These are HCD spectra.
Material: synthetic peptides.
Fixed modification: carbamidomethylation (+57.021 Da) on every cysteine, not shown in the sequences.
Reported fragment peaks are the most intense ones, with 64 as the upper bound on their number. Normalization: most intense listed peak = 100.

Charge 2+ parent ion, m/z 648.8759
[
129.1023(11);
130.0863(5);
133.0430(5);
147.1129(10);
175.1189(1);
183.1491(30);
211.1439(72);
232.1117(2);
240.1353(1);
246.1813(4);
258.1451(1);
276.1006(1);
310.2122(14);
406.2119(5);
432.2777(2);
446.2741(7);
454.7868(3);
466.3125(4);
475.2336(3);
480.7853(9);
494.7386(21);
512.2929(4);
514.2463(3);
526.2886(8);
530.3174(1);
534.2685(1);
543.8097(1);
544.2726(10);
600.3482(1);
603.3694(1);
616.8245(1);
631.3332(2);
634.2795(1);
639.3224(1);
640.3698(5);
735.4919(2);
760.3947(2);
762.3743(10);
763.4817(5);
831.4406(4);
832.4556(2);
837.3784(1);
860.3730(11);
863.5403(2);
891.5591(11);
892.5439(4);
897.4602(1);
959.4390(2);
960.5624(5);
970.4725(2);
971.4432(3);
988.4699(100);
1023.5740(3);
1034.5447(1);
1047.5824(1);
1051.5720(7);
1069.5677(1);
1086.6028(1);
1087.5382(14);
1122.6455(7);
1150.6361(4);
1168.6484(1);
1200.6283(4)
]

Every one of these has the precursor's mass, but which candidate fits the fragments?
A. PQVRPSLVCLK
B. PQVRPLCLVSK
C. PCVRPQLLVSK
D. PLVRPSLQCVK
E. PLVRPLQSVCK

It's D: PLVRPSLQCVK. b and y ions that find a matching peak: 3 for A, 3 for B, 3 for C, 16 for D and 11 for E.

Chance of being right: 99%
Fragment matches:
129.1023  y1-H2O
130.0863  y1-NH3
133.0430  imm(C(cam))
147.1129  y1
183.1491  a2
211.1439  b2
246.1813  y2
310.2122  b3
406.2119  y3
446.2741  b8²⁺
466.3125  b4
526.2886  b9²⁺
534.2685  y4
543.8097  y9²⁺
600.3482  y10²⁺
735.4919  a7
763.4817  b7
831.4406  y7
1023.5740  a9
1034.5447  b9-NH3
1051.5720  b9
1086.6028  y9
1122.6455  a10
1150.6361  b10
Probably mixed in: PLVPEMRPACK (2+), giving y4 475.2336, y5 631.3332, y6 762.3743, y8 988.4699, y9 1087.5382, y10 1200.6283